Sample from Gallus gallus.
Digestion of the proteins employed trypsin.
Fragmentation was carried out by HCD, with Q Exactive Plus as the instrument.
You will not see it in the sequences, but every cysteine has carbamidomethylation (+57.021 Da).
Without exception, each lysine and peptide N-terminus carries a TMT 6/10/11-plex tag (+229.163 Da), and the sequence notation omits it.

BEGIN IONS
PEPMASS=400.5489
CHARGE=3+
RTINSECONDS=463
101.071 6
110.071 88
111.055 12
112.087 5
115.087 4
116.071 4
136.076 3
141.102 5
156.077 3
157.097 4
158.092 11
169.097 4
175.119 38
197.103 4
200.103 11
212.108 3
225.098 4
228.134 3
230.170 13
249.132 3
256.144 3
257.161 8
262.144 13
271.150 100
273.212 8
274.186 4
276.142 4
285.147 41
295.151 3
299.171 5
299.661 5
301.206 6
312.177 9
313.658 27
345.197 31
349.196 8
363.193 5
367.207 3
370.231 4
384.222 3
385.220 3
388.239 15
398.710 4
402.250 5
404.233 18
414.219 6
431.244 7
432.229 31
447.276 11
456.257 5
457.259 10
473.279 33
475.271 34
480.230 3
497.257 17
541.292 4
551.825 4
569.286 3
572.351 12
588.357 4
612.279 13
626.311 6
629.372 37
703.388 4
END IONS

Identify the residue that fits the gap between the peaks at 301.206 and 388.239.
Gap 87.033: serine (S), residue mass 87.032.

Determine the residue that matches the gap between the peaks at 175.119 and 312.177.
gap=137.058; residue=histidine (H); residue mass=137.059

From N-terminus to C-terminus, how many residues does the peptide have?
Length: 9 residues.

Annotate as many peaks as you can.
175.119	y_1 +R
312.177	y_2 +H
497.257	y_4 +GQ
249.132	y_4^2
612.279	y_5 +D
301.206	b_1 +A
388.239	b_2 +S
475.271	b_3 +S
588.357	b_4 +L
703.388	b_5 +D
158.092	y_1-17
295.151	y_2-17
212.108	y_3-17^2
480.230	y_4-17
370.231	b_2-18
457.259	b_3-18
273.212	a_1
447.276	a_3
101.071	Imm-Q
110.071	Imm-H
112.087	Imm-R-17
230.170	cleaved tag

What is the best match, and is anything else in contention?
{"ASSLDGQHR": "99%"}

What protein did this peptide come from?
MICAL like 1 (MICALL1, A0A8V0Y126), residues 340 to 348.

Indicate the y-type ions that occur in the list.
y1, y2, y4 and y5.

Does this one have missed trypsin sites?
Count: 0.